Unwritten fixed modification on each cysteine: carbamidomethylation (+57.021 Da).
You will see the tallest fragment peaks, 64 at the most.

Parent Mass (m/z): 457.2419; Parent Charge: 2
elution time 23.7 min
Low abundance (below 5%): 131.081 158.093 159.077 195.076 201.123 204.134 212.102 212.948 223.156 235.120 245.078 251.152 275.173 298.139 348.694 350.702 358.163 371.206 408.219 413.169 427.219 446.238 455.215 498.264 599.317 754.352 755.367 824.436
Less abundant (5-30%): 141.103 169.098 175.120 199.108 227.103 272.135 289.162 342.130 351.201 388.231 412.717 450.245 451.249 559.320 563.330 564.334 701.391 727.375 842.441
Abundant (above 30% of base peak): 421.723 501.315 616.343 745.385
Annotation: y1 175.120; y2 289.162; y3 388.231; y4 501.315; y5 616.343; y6 745.385; y7 842.441; y7++ 421.723; b2 169.098; b3 298.139; b4 413.169; y1-NH3 158.093; y2-NH3 272.135; y3-NH3 371.206; y5-NH3 599.317; y6-H2O 727.375; y7-H2O++ 412.717; a2 141.103; internal-PE-CO 199.108; internal-PE 227.103; internal-ED 245.078; internal-PED 342.130; internal-EDI 358.163; internal-PEDI 455.215
Candidate: APEDIVNR 99%
Formula: C38H64N12O14
Mass error: +3.0 ppm
Intensity explained: 85%
Cleavages seen: 7 of 7
Source protein: Uracil phosphoribosyltransferase (upp, Q576P9)
Protein positions: 117-124
Observed mass: 912.469 Da
Residues whose order the peaks leave open: none

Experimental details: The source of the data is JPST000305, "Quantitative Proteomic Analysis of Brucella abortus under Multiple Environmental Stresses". Sample species: Brucella abortus. The sample: strain: 104-M; material: cells. Enzyme used for proteolysis: trypsin. The data come from Q Exactive.